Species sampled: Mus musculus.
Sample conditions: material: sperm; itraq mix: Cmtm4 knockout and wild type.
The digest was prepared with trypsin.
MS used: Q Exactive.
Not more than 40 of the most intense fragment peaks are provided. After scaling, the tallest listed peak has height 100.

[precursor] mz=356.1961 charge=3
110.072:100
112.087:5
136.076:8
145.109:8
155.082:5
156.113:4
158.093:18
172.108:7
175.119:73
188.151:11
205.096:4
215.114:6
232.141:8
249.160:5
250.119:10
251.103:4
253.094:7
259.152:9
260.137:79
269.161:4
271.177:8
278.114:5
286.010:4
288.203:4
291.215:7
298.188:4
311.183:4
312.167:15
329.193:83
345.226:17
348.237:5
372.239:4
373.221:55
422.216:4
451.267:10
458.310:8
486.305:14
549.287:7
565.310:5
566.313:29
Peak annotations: immonium H 110.07, immonium R-NH3 112.09, cleaved tag 145.11, internal-PG 155.08, y1-NH3 158.09, y1 175.12, y2-NH3 215.11, y2 232.14, internal-HD 253.09, b1 260.14, y3-H2O 311.18, y3-NH3 312.17, y3 329.19, a2 345.23, b2 373.22, a3 458.31, b3 486.31
Assignment: [iTRAQ4plex]-DIIHDPGR (prob. 99%)
Mods: an iTRAQ 4-plex tag on the N-terminus
Chemical formula: C43[13C]3H75N14[15N]O14
Monoisotopic mass: 1065.5689 Da
Error: -2.3 ppm
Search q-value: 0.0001
Neutral mass: 1065.566 Da
Order not fixed by the main ion series: H4-D5